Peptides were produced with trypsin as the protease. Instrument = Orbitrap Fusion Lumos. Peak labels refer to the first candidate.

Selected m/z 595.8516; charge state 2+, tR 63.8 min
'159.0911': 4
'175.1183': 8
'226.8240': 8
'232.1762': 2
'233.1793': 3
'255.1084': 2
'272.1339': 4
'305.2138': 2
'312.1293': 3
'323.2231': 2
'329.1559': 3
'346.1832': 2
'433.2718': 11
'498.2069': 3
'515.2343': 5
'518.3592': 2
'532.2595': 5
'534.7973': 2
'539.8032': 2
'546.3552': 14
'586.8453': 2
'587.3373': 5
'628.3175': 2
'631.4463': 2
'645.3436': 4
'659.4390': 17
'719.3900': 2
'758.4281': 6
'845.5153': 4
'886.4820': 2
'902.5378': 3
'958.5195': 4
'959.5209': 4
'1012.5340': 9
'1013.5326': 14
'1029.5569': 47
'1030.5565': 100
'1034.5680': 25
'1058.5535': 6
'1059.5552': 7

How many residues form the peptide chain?
7 amino acid residues.

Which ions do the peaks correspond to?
{"y1 +R": 175.1183, "y3 +GN": 346.1832, "y4 +W": 532.2595, "y5 +L": 645.3436, "y6 +L": 758.4281, "b1 +[+304.2071]-Q": 433.2718, "b2 +L": 546.3552, "b3 +L": 659.4390, "b4 +W": 845.5153, "b5 +G": 902.5378, "y2-NH3": 272.1339, "y3-NH3": 329.1559, "y4-NH3": 515.2343, "y5-NH3": 628.3175, "a2": 518.3592, "a3": 631.4463, "parent-H2O++": 586.8453, "parent-NH3++": 587.3373, "immonium W": 159.0911, "intact tag": 305.2138}

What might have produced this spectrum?
[+304.2071]-QLLWGNR [high]

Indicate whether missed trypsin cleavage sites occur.
Zero missed sites.